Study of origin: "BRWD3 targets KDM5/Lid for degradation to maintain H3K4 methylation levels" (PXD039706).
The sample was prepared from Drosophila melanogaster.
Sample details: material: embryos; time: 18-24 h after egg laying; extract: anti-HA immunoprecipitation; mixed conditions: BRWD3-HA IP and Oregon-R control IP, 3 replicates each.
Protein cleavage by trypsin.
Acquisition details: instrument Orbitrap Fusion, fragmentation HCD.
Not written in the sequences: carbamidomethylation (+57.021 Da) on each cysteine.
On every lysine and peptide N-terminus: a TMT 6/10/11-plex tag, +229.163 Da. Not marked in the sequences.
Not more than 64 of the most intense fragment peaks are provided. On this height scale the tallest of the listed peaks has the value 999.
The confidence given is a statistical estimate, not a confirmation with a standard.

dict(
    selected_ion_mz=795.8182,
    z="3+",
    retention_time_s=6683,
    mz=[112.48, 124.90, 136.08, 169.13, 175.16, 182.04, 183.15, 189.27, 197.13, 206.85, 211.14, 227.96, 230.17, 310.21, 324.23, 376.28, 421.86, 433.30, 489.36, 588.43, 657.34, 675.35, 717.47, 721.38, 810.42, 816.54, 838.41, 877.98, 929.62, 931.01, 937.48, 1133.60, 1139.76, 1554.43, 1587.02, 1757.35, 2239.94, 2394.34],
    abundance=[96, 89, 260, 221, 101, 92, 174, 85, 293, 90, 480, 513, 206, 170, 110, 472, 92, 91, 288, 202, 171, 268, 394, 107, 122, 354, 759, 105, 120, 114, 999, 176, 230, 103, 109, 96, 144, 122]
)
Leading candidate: ETNTYVPVLPLIVEVLK [99%]
PTMs: only the fixed ones
Molecular formula: C107[13C]8H191N21[15N]2O30
Monoisotopic mass: 2384.4336 Da
Error: -0.4 ppm
Bond coverage: 11 of 16
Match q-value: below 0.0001
Source protein: Nucleolar complex protein 2 (Noc2, Q9VIF0)
Position in protein: 485-501
Species: Drosophila melanogaster
Neutral mass: 2384.433 Da
Order taken from the database: E1-T4, P7-V8, P10-L11
Peaks accounted for: 136.08 -> immonium Y; 169.13 -> VP-CO internal; 183.15 -> LP-CO internal; 197.13 -> VP internal; 211.14 -> LP internal; 230.17 -> intact tag; 310.21 -> PVL internal; 324.23 -> LPL internal; 376.28 -> y1+; 489.36 -> y2+; 588.43 -> y3+; 657.34 -> b4-H2O+; 675.35 -> b4+; 717.47 -> y4+; 810.42 -> a5+; 816.54 -> y5+; 838.41 -> b5+; 929.62 -> y6+; 937.48 -> b6+; 1133.60 -> b8+; 1139.76 -> y8+